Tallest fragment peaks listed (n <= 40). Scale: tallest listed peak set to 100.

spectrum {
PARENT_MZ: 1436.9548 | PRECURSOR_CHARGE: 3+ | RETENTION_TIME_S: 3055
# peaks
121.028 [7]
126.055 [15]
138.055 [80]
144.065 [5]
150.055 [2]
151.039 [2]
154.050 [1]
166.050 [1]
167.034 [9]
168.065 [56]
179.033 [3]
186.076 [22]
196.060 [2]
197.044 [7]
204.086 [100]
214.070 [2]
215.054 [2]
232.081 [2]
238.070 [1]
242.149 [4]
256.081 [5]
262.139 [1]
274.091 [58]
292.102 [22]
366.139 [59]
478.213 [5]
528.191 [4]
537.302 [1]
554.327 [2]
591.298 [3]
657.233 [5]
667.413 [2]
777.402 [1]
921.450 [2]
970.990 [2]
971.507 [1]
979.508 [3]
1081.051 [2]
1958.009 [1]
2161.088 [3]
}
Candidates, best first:
1. LQLQALQQNGSSVLSEDK plus an N-glycan near 2351 Da; its composition is open, 0.90
Measured neutral mass: 4307.843 Da
What each peak is: 262.14 y2, 478.21 y4, 591.30 y5, 777.40 y7, 921.45 y9, 242.15 b2, 554.33 b5, 667.41 b6, 537.30 b5-NH3, 138.06 ox HexNAc fragment, 144.07 ox HexNAc fragment, 168.07 ox HexNAc-2H2O, 186.08 ox HexNAc-H2O, 204.09 ox HexNAc, 366.14 ox HexHexNAc, 528.19 ox Hex2HexNAc, 979.51 Y0(2+), 1081.05 Y1(2+), 1958.01 Y0, 2161.09 Y1

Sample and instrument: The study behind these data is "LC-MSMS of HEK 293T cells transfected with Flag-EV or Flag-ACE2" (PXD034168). The analysed material came from Homo sapiens. Experimental condition: strain: HEK293T; material: cell lysate; genotype: Flag-ACE2 overexpression; treatment: bait: Flag-ACE2; extract: anti-FLAG M2 immunoprecipitation, whole gel lane. Protease for the digest: trypsin. Tandem mass spectra were obtained on Q Exactive HF by means of HCD fragmentation.